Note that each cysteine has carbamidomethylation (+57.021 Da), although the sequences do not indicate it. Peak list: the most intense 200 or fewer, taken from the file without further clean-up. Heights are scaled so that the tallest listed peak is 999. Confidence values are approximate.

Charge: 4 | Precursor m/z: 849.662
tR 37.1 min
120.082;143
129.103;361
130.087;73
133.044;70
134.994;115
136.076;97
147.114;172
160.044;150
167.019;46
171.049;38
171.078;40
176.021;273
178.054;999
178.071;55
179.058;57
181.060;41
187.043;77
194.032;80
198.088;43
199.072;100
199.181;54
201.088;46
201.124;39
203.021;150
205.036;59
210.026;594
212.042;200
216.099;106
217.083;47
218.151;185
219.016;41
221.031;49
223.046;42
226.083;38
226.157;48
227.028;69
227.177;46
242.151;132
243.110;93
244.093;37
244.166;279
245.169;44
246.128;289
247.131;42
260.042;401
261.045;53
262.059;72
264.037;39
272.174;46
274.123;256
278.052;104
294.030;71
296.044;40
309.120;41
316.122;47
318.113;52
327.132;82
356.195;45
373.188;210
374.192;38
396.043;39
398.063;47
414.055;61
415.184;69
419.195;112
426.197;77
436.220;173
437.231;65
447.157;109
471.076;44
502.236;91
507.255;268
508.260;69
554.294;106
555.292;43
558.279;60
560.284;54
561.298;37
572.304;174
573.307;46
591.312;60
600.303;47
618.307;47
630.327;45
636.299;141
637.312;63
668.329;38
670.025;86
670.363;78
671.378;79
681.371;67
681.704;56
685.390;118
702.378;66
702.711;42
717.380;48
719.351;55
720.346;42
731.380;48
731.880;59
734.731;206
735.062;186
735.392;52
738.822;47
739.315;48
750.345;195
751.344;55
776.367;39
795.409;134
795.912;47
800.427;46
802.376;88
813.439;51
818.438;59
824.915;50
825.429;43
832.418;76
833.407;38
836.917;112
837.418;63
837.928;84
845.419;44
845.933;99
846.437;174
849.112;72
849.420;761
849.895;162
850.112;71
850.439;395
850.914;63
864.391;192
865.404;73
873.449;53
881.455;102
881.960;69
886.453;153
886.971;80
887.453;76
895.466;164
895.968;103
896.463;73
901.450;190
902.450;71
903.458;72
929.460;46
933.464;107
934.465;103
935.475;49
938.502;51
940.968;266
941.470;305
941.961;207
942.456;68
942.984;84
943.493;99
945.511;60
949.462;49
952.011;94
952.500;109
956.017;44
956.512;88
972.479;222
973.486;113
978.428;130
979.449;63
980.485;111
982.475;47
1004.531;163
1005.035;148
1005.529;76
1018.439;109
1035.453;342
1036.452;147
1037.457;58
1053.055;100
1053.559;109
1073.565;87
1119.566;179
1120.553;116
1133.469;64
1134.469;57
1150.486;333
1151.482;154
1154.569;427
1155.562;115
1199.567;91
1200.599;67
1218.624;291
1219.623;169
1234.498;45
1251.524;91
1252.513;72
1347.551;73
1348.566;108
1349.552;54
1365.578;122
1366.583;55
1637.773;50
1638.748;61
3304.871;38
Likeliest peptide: CLVEKGDVAFVKDQTVIQNTDGNNNEAW(diox)AK (confidence 90%)
Modified residues: dioxidation on W28; Elemental formula: C144H227N41O52S; Organism: Bos taurus
Ion assignments: 147.114 [y1]; 218.151 [y2]; 436.220 [y3]; 507.255 [y4]; 636.299 [y5]; 750.345 [y6]; 864.391 [y7]; 978.428 [y8]; 1035.453 [y9]; 1150.486 [y10]; 1251.524 [y11]; 1365.578 [y12]; 832.418 [y22(3+)]; 274.123 [b2]; 373.188 [b3]; 502.236 [b4]; 630.327 [b5]; 802.376 [b7]; 901.450 [b8]; 972.479 [b9]; 1119.566 [b10]; 560.284 [b10(2+)]; 1218.624 [b11]; 731.380 [b13(2+)]; 795.409 [b14(2+)]; 845.933 [b15(2+)]; 895.466 [b16(2+)]; 952.011 [b17(2+)]; 129.103 [y1-H2O]; 130.087 [y1-NH3]; 201.124 [y2-NH3]; 419.195 [y3-NH3]; 1018.439 [y9-NH3]; 1133.469 [y10-NH3]; 1234.498 [y11-NH3]; 1347.551 [y12-H2O]; 1348.566 [y12-NH3]; 1200.599 [b11-H2O]; 836.917 [b15-H2O(2+)]; 886.453 [b16-H2O(2+)]; 133.044 [a1]; 246.128 [a2]; 873.449 [a8]; 845.419 [prec-NH3(4+)]; 198.088 [int NT-H2O]; 199.072 [int TD-H2O]; 201.088 [int EA]; 216.099 [int NT]; 217.083 [int TD]; 242.151 [int IQ]; 243.110 [int QN]; 244.093 [int DQ]; 356.195 [int IQN]; 120.082 [immonium F]; 247.131 [a2 isotope]; 374.192 [b3 isotope]; 508.260 [y4 isotope]; 731.880 [b13(2+) isotope]; 751.344 [y6 isotope]; 795.912 [b14(2+) isotope]; 837.418 [b15-H2O(2+) isotope]; 846.437 [b15(2+) isotope]; 895.968 [b16(2+) isotope]; 896.463 [b16(2+) 2nd isotope]; 902.450 [b8 isotope]; 903.458 [b8 2nd isotope]; 973.486 [b9 isotope]; 1036.452 [y9 isotope]; 1037.457 [y9 2nd isotope]; 1134.469 [y10-NH3 isotope]; 1151.482 [y10 isotope]; 1219.623 [b11 isotope]; 1366.583 [y12 isotope]

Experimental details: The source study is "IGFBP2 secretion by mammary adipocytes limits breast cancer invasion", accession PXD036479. The sample was obtained from Homo sapiens. Recorded for this sample: material: conditioned medium; extract: GFP-trap immunoprecipitation after DTBP cross-linking. The protease here was trypsin. Setup: Q Exactive HF, HCD.